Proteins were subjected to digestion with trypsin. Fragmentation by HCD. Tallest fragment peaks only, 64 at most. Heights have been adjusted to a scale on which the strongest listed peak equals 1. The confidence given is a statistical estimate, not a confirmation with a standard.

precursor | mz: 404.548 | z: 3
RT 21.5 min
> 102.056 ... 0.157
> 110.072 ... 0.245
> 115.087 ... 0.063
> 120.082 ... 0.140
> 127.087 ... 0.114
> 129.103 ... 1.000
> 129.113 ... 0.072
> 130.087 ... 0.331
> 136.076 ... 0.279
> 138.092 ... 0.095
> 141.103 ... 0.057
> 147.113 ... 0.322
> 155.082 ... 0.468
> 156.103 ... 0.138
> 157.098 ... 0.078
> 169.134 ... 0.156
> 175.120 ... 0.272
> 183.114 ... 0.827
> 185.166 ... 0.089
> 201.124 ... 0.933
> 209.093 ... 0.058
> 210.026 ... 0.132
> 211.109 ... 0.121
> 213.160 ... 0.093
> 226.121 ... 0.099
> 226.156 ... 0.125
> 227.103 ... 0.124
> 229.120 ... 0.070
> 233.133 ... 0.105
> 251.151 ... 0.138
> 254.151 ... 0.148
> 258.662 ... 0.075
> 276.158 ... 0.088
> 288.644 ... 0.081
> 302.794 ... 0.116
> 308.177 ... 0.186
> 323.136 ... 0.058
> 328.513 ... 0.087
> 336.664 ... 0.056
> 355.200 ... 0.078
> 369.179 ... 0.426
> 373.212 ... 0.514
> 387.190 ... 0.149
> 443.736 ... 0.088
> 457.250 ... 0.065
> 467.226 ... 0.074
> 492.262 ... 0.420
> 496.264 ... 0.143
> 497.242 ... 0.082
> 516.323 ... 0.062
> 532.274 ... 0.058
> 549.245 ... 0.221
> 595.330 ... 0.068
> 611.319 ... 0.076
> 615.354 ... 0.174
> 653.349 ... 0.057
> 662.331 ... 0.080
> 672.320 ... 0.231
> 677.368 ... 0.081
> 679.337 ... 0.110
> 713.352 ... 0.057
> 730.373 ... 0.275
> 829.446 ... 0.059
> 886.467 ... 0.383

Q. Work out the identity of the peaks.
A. 129.103 is y1-H2O; 201.124 is a2; 373.212 is y3; 369.179 is int PGVD; 492.262 is y9 2+; 886.467 is y8; 130.087 is y1-NH3; 147.113 is y1; 730.373 is y6; 308.177 is y5 2+; 615.354 is y5; 102.056 is a1; 254.151 is int VPG; 251.151 is y4 2+; 211.109 is b2-H2O; 276.158 is y2; 443.736 is y8 2+; 328.513 is y9 3+; 355.200 is y3-H2O; 611.319 is int PGVDNK; 229.120 is b2; 829.446 is y7; 713.352 is y6-NH3

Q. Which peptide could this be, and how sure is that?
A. EVPGVDNKPEK
Est. probability: 99%
Other candidates: none in contention